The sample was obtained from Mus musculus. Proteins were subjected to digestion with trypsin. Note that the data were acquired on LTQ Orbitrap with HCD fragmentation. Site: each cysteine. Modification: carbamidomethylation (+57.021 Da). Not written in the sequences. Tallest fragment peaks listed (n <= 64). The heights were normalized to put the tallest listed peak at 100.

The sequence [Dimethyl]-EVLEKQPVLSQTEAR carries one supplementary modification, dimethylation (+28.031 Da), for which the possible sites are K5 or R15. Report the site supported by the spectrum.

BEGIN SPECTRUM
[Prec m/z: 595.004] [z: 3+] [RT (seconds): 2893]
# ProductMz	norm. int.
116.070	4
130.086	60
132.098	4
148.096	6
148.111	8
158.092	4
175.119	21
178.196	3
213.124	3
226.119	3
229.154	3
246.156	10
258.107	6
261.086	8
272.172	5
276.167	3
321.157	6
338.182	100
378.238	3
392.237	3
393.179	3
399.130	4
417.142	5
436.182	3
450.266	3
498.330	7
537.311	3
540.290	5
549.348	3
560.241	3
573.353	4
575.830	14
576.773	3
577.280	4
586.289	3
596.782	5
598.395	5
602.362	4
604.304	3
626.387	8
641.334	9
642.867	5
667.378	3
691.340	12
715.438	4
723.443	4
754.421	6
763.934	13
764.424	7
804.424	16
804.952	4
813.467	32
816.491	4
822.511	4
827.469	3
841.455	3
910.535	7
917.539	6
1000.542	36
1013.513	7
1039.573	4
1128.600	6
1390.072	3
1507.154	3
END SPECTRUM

A modification at K5 accounts for y(1) at 175.119, y(7) at 804.424 and y(9) at 1000.542, whereas one at R15 does not. It sits on K5: [Dimethyl]-EVLEK[Dimethyl]QPVLSQTEAR.

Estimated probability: 90%
Fragment assignments: a(1) at 130.086, y(1)-NH3 at 158.092, y(1) at 175.119, internal QP at 226.119, a(2) at 229.154, y(2) at 246.156, b(6) 2+ at 392.237, internal VLEK[Dimethyl] at 498.330, y(5)-H2O at 586.289, y(5) at 604.304, y(11) 2+ at 642.867, y(6) at 691.340, y(13) 2+ at 763.934, y(7) at 804.424, b(14) 2+ at 804.952, y(14) 2+ at 813.467, y(9) at 1000.542, y(10) at 1128.600